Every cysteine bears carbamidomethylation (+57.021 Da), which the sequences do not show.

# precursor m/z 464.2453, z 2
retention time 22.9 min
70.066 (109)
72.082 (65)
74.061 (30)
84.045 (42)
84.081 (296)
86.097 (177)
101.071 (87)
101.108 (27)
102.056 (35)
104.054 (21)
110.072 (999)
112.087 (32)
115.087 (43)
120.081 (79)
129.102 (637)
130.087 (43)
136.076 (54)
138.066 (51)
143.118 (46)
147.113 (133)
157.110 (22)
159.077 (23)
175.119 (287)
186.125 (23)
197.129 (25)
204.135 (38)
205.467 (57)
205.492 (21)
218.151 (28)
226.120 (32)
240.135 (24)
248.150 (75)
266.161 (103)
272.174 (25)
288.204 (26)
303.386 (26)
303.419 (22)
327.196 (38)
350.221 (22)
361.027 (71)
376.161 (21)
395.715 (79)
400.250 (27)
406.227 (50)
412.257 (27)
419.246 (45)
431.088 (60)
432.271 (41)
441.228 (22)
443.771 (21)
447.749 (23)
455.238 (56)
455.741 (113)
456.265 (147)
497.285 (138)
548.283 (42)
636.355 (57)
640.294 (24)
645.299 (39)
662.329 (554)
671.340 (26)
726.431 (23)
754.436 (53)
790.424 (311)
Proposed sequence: HKNEMLR (99%)
Theoretical neutral mass: 926.4756 Da; Precursor error: +0.5 ppm; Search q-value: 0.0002; Neutral mass: 926.476 Da; Stretches of unproven order: none
Ion assignments: 110.07 is imm(H); 662.33 is y5+; 790.42 is y6+; 84.08 is imm(K-NH3); 175.12 is y1+; 86.10 is imm(L/I); 266.16 is b2+; 395.72 is y6++; 248.15 is b2-H2O+; 455.24 is p-H2O++; 419.25 is y3+; 548.28 is y4+; 84.05 is imm(E-H2O); 645.30 is y5-NH3+; 102.06 is imm(E); 112.09 is imm(R-NH3); 101.11 is imm(K); 288.20 is y2+; 640.29 is b5+; 157.11 is y1-H2O+; 104.05 is imm(M)

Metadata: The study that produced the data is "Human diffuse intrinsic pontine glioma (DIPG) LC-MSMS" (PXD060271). Biological source: Homo sapiens. The study examines how H3.3K27M oncohistones drive CREB5/ID1 expression to sustain stem-like states in diffuse intrinsic pontine glioma (DIPG) cells, and how CREB5 works with the chromatin remodeler BRG1. This dataset is an anti-Flag immunoprecipitation mass spectrometry experiment in DIPG cells, comparing a Flag-tagged bait with an empty vector control. Sample details: material: cells; extract: anti-Flag immunoprecipitation. Enzymatic digestion was performed using trypsin. Run on Q Exactive HF, fragmented with HCD.